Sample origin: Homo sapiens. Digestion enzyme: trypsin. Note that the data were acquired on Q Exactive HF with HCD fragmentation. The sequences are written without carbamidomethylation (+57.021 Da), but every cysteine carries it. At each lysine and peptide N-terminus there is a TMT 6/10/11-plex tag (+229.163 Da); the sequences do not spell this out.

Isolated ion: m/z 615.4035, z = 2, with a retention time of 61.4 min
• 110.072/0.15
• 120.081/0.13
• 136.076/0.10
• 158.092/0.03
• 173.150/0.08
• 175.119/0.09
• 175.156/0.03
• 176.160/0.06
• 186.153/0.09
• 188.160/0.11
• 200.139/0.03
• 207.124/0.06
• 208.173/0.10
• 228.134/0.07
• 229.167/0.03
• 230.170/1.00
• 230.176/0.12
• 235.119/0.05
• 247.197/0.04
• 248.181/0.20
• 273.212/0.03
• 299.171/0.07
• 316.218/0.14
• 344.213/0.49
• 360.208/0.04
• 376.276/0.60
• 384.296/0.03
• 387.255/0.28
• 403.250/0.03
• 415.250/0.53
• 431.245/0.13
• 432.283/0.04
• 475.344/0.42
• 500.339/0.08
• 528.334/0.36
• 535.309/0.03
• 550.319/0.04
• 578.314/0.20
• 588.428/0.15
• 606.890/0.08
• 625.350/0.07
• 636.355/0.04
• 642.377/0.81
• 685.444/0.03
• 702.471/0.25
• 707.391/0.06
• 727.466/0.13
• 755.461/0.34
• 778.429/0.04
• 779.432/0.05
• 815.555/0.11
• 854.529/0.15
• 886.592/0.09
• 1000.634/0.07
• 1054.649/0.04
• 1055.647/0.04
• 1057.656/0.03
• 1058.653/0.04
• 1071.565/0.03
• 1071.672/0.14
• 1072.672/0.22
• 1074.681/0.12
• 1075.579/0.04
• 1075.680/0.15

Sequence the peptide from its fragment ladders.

The neutral mass of the precursor (m/z 615.4035, 2+) is 1228.792 Da.

In the y series, reading runs from the C-terminus and begins at water plus a proton (19.018):
y1 376.276: +357.258 = K(+229.16)
y2 475.344: +99.068 = V
y3 588.428: +113.084 = L/I
y4 702.471: +114.043 = N
y5 815.555: +113.084 = L/I
y6 886.592: +71.037 = A
Going from the last y ion to the whole peptide (MH+): 343.21 = N with the terminal +229.16

Take a proton (1.007) as the start and read the b series from the N-terminus:
b1 344.213: +343.206 = N with the terminal +229.16
b2 415.250: +71.037 = A
b3 528.334: +113.084 = L/I
b4 642.377: +114.043 = N
b5 755.461: +113.084 = L/I
b6 854.529: +99.068 = V
How far from the last b ion to MH+ minus water? 357.26 = K(+229.16)

The matching peptide is NALNIVK; 1228.791 Da is its calculated mass. The steps do not tell L from I, so the letters chosen there are not shown by the ladders.

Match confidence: 0.99
Peak assignments: 200.139 -> LN-28 internal; 228.134 -> LN internal; 230.170 -> tag ion; 299.171 -> ALN internal; 316.218 -> a1; 344.213 -> b1; 376.276 -> y1; 387.255 -> a2; 415.250 -> b2; 475.344 -> y2; 500.339 -> a3; 528.334 -> b3; 588.428 -> y3; 606.890 -> p-17^2; 625.350 -> b4-17; 642.377 -> b4; 685.444 -> y4-17; 702.471 -> y4; 727.466 -> a5; 755.461 -> b5; 815.555 -> y5; 854.529 -> b6; 886.592 -> y6